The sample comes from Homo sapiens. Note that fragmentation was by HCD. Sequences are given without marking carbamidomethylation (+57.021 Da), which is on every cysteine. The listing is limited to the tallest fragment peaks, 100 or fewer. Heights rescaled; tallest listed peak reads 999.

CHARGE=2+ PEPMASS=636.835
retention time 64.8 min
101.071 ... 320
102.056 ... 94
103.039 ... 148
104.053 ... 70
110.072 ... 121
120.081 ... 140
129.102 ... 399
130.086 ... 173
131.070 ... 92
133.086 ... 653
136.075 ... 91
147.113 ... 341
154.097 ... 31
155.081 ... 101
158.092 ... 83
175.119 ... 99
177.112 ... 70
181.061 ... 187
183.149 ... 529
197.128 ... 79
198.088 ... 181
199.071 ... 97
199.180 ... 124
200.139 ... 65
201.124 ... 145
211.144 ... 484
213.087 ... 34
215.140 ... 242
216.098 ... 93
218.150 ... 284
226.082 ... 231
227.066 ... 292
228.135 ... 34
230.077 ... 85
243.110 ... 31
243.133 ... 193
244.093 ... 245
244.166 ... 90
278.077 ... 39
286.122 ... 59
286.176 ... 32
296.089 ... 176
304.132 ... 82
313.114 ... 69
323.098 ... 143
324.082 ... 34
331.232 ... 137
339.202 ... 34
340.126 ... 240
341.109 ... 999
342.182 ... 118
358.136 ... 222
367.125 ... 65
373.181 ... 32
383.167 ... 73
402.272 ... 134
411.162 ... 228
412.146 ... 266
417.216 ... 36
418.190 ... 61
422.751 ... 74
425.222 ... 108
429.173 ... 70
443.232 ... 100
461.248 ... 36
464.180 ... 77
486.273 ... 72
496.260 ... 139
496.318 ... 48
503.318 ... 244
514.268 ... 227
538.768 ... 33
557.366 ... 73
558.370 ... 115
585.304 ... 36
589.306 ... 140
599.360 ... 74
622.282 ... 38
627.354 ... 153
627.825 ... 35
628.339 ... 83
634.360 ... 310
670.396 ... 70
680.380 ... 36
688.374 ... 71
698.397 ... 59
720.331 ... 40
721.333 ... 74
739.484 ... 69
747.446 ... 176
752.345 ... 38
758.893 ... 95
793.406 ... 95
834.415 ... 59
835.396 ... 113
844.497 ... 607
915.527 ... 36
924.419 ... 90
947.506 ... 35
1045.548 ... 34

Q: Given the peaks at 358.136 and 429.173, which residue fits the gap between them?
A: The two peaks differ by 71.037; this matches alanine (A), residue mass 71.037.

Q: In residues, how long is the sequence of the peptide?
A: Peptide length = 12 residues.

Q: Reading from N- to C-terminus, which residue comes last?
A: Lysine, K.

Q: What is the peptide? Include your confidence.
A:
  QDNAPLMTALAK, high, 99%

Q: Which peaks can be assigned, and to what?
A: 101.07 [a1], 104.05 [imm M], 129.10 [y1-H2O], 130.09 [y1-NH3], 147.11 [y1], 183.15 [PL-CO internal], 200.14 [y2-H2O], 201.12 [y2-NH3], 211.14 [PL internal], 216.10 [a2], 218.15 [y2], 226.08 [b2-H2O], 227.07 [b2-NH3], 230.08 [DN internal], 244.09 [b2], 286.12 [MTA-H2O internal], 286.18 [TAL internal], 304.13 [MTA internal], 331.23 [y3], 340.13 [b3-H2O], 341.11 [b3-NH3], 342.18 [PLM internal], 358.14 [b3], 402.27 [y4], 411.16 [b4-H2O], 412.15 [b4-NH3], 417.22 [LMTA internal], 422.75 [y8++], 429.17 [b4], 443.23 [PLMT internal], 503.32 [y5], 514.27 [PLMTA internal], 622.28 [b6-NH3], 627.35 [PLMTAL internal], 627.83 [p-H2O++], 634.36 [y6], 747.45 [y7], 752.35 [b7-H2O], 844.50 [y8], 915.53 [y9], 924.42 [b9-H2O]

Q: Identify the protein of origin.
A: Signal recognition particle receptor subunit alpha (SRPRA, P08240), residues 526 to 537.

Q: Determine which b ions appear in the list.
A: b2, b3 and b4.

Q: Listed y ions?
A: y1, y2, y3, y4, y5, y6, y7, y8 and y9.

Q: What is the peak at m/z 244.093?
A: The m/z 244.093 peak is b2, meaning the first 2 residues (QD), charge 1+.